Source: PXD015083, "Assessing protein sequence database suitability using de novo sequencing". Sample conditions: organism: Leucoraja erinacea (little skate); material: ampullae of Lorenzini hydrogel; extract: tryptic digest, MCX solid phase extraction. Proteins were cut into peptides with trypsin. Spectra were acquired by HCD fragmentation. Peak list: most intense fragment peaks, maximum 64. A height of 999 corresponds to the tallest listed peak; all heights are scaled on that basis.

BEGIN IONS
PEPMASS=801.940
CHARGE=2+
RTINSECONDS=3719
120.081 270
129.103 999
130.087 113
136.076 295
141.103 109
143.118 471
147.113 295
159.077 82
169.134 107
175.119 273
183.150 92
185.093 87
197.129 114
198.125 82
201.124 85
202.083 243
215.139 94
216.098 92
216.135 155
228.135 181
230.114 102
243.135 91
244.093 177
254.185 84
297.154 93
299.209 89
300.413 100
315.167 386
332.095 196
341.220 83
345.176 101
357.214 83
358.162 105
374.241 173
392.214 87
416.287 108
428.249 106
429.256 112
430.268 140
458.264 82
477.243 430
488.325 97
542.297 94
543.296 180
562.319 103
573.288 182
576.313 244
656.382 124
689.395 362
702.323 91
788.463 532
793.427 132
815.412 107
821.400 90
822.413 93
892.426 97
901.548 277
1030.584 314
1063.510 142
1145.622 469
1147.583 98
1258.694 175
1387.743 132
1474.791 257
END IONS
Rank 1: no peptide assigned